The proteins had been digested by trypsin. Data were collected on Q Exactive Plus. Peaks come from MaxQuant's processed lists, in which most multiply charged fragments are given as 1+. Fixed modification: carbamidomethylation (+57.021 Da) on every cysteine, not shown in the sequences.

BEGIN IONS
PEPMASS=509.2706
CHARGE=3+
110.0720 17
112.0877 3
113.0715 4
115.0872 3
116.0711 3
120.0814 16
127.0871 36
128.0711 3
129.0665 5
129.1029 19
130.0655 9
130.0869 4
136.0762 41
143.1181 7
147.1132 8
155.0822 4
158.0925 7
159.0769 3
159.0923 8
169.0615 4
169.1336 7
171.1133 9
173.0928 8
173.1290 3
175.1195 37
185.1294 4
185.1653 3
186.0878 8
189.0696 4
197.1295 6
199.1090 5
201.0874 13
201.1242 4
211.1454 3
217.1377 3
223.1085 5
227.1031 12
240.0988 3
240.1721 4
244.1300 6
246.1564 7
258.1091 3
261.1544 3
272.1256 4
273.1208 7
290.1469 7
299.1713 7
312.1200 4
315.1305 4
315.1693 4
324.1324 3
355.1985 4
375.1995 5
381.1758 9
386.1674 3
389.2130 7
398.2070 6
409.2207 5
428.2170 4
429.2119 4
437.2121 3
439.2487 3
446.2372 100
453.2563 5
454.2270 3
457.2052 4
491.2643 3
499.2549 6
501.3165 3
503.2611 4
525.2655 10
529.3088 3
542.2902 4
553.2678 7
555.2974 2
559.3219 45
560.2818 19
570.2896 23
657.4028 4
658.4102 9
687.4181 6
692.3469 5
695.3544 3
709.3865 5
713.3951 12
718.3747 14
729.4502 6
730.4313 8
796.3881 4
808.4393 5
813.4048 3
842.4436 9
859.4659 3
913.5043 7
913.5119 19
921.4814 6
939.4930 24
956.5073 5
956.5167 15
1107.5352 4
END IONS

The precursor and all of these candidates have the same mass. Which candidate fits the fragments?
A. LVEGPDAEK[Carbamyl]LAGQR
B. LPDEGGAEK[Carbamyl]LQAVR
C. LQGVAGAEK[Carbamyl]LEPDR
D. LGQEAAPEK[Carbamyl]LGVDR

D, that is, LGQEAAPEK[Carbamyl]LGVDR. The matched b and y ions number 1 for A, 2 for B, 4 for C and 14 for D.

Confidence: strong
Labelled peaks: 446.24 is y4, 559.32 is y5, 175.12 is y1, 939.49 is y8-17, 570.29 is b6, 956.52 is y8, 201.09 is int(EA), 713.40 is y6-17, 227.10 is int(PE), 171.11 is b2, 842.44 is y7-17, 173.09 is int(EA-28), 730.43 is y6, 186.09 is int(GQ), 158.09 is y1-17, 290.15 is y2, 273.12 is y2-17, 143.12 is a2, 553.27 is b6-17, 389.21 is y3, 299.17 is b3, 499.25 is b5, 398.21 is int(PEK[Carbamyl]), 199.11 is int(PE-28), 796.39 is b8, 429.21 is y4-17, 428.22 is b4, 542.29 is y5-17, 272.13 is int(EAA), 315.13 is int(GQE), 386.17 is int(GQEA), 258.11 is int(QE), 859.47 is y7, 112.09 is immonium R-17, 240.10 is int(QE-18)